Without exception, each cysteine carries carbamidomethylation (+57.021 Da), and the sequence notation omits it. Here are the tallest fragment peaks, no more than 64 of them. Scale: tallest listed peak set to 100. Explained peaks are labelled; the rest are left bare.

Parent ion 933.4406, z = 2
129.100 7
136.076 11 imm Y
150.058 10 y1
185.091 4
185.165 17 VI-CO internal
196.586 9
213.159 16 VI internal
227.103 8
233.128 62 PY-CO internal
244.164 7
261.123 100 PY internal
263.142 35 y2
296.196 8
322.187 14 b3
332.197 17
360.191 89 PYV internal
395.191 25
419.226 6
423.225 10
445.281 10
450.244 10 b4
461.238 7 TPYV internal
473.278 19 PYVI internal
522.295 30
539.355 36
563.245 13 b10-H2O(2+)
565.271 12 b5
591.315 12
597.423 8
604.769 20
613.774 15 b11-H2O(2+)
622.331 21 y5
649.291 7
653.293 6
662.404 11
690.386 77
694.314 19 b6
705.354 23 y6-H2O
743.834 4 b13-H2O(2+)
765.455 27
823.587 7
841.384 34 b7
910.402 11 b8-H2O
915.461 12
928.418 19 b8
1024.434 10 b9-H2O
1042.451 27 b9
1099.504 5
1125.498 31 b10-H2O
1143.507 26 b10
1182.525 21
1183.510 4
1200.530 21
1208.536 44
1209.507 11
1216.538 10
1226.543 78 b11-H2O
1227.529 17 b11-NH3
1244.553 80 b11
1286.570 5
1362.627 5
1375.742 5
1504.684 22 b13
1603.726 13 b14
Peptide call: ALHQDEFSNTTPYVIM, probability 99%
Elemental formula: C83H124N20O27S
Theoretical neutral mass: 1864.8665 Da
Error: +0.1 ppm
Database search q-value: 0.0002
Source protein: Calcium-binding protein cnx1 (SMACR_04852, A0A8S8ZU24)
Measured neutral mass: 1864.867 Da

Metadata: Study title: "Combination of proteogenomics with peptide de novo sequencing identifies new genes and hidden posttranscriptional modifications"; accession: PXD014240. Organism: Sordaria macrospora. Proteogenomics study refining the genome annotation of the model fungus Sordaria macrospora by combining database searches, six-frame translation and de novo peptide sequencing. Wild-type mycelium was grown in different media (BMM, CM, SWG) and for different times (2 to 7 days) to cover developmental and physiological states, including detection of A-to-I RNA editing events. Sample conditions: strain: R19027 (wild type); genotype: wild type; genome: PRJNA391581; material: mycelium; time: 7 days; medium: BMM liquid medium; method: trypsin digestion, pH 8. Digestion enzyme: trypsin.